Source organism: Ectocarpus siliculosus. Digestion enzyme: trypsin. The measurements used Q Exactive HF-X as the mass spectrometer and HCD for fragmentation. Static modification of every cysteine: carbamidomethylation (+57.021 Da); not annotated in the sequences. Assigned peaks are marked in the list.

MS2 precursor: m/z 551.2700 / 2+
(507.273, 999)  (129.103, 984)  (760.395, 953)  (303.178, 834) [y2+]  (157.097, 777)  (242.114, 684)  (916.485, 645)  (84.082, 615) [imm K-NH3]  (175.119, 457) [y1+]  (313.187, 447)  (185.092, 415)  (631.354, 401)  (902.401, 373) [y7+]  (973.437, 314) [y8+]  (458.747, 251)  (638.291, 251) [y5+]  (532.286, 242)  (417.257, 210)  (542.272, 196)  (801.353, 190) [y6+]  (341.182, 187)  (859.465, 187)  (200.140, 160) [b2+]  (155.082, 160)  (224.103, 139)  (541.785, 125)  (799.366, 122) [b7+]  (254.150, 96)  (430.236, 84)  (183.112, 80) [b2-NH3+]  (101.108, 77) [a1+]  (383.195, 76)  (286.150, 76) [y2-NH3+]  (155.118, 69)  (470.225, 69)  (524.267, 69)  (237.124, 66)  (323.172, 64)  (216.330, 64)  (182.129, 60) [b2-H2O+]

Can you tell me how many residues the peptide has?
The peptide has 9 residues.

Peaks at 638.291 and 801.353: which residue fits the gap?
Delta = 163.062; match: tyrosine (Y) (residue mass 163.063).

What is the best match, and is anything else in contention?
KATYGYDQR [99%]
Probably mixed in: SPGVEVDNKR (2+), giving b2+ 185.092, b3+ 242.114, b4+ 341.182, y3+ 417.257, b5+ 470.225, y4+ 532.286, y5+ 631.354, y6+ 760.395, y7+ 859.465, y8+ 916.485